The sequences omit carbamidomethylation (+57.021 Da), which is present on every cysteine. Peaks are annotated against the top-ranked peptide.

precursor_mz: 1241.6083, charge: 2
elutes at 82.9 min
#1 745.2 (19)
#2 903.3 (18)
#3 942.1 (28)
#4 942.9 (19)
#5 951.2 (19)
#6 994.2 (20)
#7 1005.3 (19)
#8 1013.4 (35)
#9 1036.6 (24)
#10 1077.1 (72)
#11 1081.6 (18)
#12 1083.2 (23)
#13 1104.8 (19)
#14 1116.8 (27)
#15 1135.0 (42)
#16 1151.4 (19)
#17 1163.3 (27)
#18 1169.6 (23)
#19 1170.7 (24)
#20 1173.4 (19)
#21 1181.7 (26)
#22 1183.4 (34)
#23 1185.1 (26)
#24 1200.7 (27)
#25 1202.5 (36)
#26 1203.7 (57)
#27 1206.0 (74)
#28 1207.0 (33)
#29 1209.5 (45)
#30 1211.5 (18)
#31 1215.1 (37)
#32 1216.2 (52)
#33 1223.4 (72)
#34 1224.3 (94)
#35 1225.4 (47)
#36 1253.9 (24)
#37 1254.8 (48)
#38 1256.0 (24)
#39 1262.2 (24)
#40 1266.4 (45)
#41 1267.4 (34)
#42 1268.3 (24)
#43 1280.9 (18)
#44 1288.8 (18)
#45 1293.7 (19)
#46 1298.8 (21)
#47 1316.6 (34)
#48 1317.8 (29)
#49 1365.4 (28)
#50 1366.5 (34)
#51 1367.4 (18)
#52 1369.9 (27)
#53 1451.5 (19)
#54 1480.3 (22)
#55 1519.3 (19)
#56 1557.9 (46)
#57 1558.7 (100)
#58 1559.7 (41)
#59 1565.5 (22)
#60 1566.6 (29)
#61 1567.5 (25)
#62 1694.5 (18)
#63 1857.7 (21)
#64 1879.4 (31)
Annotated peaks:
y18²⁺	1077.1
y10	1266.4
y19²⁺	1135.0
y10+i	1267.4
y11	1365.4
y20²⁺	1185.1
y13	1565.5
y9	1151.4
Ranked matches:
* LTDPAQYQSIVDAEWNIIYDK: 90%
Calculated mass: 2481.2064 Da
Error: -1.7 ppm
Matched intensity: 14%
Backbone bonds with an ion: 7 of 20
Neutral mass: 2481.202 Da
Residues whose order the peaks leave open: P4-Q8, S9-I10, A13-K21

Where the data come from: Protease: trypsin. Fragmentation was done with CID. The fragment scans are low resolution (about ±0.5 m/z).